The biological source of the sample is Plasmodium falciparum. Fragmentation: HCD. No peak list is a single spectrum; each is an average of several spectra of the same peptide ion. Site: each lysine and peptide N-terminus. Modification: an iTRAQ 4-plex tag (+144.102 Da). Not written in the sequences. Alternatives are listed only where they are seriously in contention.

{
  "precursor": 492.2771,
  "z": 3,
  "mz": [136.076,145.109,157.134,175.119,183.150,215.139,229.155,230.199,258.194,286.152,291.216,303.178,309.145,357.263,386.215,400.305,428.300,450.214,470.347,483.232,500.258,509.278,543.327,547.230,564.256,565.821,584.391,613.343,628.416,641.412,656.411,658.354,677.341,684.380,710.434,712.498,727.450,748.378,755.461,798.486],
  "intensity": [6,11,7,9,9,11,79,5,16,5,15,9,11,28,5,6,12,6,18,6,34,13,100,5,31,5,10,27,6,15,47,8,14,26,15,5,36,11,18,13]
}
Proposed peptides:
#1 IGLDLAALNM(+15.99)QR: 0.99
PTMs: oxidation on M10 | Formula: C60[13C]3H111N18[15N]O19S | Theoretical neutral mass: 1473.8095 Da | Matched intensity: 61% | Residues whose order the peaks leave open: G2-L3
Annotation:
175.12,y1
303.18,y2
450.21,y3
564.26,y4
677.34,y5
748.38,y6
258.19,b1
428.30,b3
543.33,b4
656.41,b5
727.45,b6
798.49,b7
286.15,y2-NH3
386.22,y3-CH4SO
500.26,y4-CH4SO
547.23,y4-NH3
613.34,y5-CH4SO
684.38,y6-CH4SO
230.20,a1
400.31,a3
628.42,a5
145.11,whole tag